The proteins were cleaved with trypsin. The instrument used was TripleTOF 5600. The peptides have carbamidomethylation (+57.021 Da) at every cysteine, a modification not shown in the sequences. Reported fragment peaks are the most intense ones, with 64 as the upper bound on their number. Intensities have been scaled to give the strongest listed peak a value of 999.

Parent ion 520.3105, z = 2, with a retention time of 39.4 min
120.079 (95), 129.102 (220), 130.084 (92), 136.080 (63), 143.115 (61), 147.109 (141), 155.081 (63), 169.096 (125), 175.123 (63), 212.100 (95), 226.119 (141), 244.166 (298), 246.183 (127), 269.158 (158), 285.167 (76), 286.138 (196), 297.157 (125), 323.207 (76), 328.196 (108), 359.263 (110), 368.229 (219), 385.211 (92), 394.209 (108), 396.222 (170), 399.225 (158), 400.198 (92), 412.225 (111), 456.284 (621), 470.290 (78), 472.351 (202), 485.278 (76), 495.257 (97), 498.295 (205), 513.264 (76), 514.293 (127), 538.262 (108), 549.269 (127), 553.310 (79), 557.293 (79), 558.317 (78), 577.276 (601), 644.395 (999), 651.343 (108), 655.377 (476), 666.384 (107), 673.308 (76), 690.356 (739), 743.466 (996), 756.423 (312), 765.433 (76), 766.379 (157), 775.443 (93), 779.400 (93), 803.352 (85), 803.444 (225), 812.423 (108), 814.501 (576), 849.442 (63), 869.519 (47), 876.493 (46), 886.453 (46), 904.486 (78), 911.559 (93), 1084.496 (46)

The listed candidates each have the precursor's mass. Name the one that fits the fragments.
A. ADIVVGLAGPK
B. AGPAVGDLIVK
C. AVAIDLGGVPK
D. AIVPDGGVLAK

(B)
The matched b and y ions number 3 for A, 11 for B, 2 for C and 2 for D.

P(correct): 0.99
Fragment assignments: 246.183: y2; 359.263: y3; 472.351: y4; 644.395: y6; 743.466: y7; 814.501: y8; 911.559: y9; 456.284: y9++; 226.119: b3; 297.157: b4; 396.222: b5; 129.102: y1-H2O; 130.084: y1-NH3; 368.229: a5; 286.138: int. GDL; 385.211: int. VGDL; 399.225: int. GDLI